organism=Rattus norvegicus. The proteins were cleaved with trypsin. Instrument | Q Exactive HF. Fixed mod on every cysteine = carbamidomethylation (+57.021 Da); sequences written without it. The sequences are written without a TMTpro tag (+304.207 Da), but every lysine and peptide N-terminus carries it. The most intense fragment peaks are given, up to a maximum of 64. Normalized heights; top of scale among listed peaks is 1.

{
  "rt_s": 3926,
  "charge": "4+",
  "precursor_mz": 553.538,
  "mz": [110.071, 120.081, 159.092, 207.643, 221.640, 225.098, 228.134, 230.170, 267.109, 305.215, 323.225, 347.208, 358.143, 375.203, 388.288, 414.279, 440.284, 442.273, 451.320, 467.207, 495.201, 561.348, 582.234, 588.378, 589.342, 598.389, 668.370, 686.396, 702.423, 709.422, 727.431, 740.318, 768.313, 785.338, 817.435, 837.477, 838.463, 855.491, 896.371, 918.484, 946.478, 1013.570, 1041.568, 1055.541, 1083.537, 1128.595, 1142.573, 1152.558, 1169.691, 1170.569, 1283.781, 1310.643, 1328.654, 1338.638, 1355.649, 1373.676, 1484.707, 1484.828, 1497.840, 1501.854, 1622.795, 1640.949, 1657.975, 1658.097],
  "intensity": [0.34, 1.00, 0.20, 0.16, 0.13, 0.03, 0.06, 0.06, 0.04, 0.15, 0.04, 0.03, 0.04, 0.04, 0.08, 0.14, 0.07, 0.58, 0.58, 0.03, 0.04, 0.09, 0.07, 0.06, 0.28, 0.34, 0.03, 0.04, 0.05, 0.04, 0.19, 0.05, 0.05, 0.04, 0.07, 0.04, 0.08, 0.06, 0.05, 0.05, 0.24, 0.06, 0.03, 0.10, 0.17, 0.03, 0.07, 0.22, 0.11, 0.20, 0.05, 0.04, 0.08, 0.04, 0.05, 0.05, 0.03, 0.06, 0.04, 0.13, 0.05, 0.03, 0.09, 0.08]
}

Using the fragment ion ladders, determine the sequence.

The precursor ion (m/z 553.538, charge 4+) has a neutral mass of 2210.123 Da.

y series, read from the C-terminus, beginning at water plus a proton (19.018):
y1 451.320: +432.302 = K(+304.21)
y2 598.389: +147.069 = F
y3 727.431: +129.042 = E
y4 855.491: +128.060 = Q
y5 1041.568: +186.077 = W
y6 1128.595: +87.027 = S
y? 1622.795: +494.200 = a gap of unknown composition
Gap between the last y ion and the whole peptide (MH+): 588.34 = possibly F + H, after taking off the terminal +304.21 (order not shown)

With a proton (1.007) as the starting point, the b ladder from the N-terminus reads:
b1 442.273: +441.266 = H with the terminal +304.21
b2 589.342: +147.069 = F
b3 686.396: +97.054 = P
b4 817.435: +131.039 = M
b5 946.478: +129.043 = E
b6 1083.537: +137.059 = H
b7 1170.569: +87.032 = S
b9 1484.707: +314.138 = possibly Q + W (order not shown)
Step from the final b ion to the whole peptide (MH+ - H2O): 708.41 = a gap of unknown composition

Peptide match HFPMEHSWQEFK; calc. mass 2210.123 Da.

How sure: 99%
What each peak is: 110.071 = imm(H), 120.081 = imm(F), 159.092 = imm(W), 221.640 = b1++, 225.098 = int HS, 267.109 = int EH, 305.215 = tag ion, 358.143 = int PME, 414.279 = a1, 442.273 = b1, 451.320 = y1, 495.201 = int PMEH, 561.348 = a2, 582.234 = int PMEHS, 589.342 = b2, 598.389 = y2, 686.396 = b3, 709.422 = y3-H2O, 727.431 = y3, 768.313 = int PMEHSW, 817.435 = b4, 837.477 = y4-H2O, 838.463 = y4-NH3, 855.491 = y4, 918.484 = a5, 946.478 = b5, 1041.568 = y5, 1055.541 = a6, 1083.537 = b6, 1128.595 = y6, 1142.573 = a7, 1152.558 = b7-H2O, 1170.569 = b7, 1338.638 = b8-H2O, 1484.707 = b9, 1622.795 = y10